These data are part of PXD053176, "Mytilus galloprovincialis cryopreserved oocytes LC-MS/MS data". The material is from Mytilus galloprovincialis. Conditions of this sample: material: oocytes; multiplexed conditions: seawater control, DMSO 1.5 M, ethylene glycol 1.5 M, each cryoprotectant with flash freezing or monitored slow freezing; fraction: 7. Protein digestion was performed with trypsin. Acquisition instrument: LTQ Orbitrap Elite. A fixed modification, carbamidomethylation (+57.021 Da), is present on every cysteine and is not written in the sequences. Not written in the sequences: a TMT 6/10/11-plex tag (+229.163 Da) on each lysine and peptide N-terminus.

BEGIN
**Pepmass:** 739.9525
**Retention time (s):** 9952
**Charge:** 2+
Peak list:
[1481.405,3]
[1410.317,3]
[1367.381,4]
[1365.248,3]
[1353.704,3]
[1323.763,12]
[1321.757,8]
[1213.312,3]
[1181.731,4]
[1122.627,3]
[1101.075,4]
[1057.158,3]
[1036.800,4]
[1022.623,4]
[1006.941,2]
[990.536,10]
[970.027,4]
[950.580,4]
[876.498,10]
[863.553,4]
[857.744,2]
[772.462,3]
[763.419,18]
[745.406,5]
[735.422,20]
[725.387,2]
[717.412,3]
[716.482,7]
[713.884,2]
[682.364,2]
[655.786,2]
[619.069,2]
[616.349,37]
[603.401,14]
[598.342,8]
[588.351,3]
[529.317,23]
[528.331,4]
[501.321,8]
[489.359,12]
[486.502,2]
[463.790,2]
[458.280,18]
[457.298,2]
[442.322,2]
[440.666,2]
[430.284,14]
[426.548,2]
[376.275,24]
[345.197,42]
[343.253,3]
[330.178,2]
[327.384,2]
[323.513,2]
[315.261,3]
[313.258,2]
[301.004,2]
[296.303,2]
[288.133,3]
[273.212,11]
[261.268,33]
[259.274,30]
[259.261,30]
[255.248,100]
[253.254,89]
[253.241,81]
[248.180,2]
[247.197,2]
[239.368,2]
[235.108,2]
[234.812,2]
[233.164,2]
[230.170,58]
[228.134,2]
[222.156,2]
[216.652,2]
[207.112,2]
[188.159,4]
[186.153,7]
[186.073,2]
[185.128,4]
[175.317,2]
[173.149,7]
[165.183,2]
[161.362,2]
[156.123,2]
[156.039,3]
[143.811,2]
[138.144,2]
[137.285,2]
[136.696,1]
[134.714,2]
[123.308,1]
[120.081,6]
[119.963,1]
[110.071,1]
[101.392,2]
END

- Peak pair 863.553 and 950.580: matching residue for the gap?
  gap=87.027; residue=serine (S); residue mass=87.032

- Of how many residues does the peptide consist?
  Residue count: 9.

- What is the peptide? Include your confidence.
    DLASFLNLK [0.99]

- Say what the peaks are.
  {"120.081": "imm(F)", "230.170": "whole tag", "345.197": "b1", "376.275": "y1", "430.284": "a2", "458.280": "b2", "489.359": "y2", "501.321": "a3", "529.317": "b3", "588.351": "a4", "598.342": "b4-H2O", "603.401": "y3", "616.349": "b4", "716.482": "y4", "735.422": "a5", "745.406": "b5-H2O", "763.419": "b5", "863.553": "y5", "876.498": "b6", "950.580": "y6", "990.536": "b7"}

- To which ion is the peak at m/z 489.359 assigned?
  The ion observed at m/z 489.359 is y2. It represents the last 2 residues (LK), charge 1+.

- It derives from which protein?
  Transmembrane protein 214 (MGAL_10B007178, A0A8B6EA93), residues 137 to 145.

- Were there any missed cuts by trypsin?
  No.